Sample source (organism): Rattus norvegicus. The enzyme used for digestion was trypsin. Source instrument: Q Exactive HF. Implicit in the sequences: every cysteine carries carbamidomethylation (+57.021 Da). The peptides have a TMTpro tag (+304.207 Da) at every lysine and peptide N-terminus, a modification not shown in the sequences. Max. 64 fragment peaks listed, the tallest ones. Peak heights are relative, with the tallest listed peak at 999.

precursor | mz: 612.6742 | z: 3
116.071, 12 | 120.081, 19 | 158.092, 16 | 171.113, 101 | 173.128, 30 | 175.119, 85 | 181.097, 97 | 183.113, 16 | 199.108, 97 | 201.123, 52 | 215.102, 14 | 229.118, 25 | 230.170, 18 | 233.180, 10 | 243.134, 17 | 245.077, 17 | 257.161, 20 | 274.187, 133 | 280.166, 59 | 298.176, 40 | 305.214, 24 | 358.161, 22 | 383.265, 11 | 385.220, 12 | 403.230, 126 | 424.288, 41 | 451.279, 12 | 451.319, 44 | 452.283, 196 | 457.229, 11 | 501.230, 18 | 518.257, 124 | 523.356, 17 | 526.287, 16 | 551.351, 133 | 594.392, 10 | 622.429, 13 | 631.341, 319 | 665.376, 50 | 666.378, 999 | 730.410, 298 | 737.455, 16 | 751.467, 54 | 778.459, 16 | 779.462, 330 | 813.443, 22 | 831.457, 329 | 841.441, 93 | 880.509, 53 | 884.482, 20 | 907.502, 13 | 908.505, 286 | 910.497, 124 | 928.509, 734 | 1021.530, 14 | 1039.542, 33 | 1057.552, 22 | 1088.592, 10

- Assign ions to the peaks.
  imm(F) = 120.081 | y1-NH3 = 158.092 | internal PT-CO = 171.113 | internal TV-CO = 173.128 | y1 = 175.119 | internal PT-H2O = 181.097 | internal TV-H2O = 183.113 | internal PT = 199.108 | internal TV = 201.123 | internal VD = 215.102 | internal DL = 229.118 | internal LE = 243.134 | internal DE = 245.077 | y2-NH3 = 257.161 | y2 = 274.187 | internal PTV-H2O = 280.166 | internal PTV = 298.176 | intact tag = 305.214 | internal DLE = 358.161 | y3-H2O = 385.220 | y3 = 403.230 | a1 = 424.288 | b1 = 452.283 | internal VDLE = 457.229 | y4-NH3 = 501.230 | y4 = 518.257 | a2 = 523.356 | internal PTVID = 526.287 | b2 = 551.351 | y5 = 631.341 | b3 = 666.378 | y6 = 730.410 | a4 = 751.467 | b4 = 779.462 | y7-H2O = 813.443 | y7 = 831.457 | a5 = 880.509 | b5 = 908.505 | y8-H2O = 910.497 | y8 = 928.509 | y9-H2O = 1039.542 | y9 = 1057.552 | b7-H2O = 1088.592

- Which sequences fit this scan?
  - FVDLEPTVIDEVR (0.99)

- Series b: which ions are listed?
  b1, b2, b3, b4 and b5.

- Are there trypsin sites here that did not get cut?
  There are none.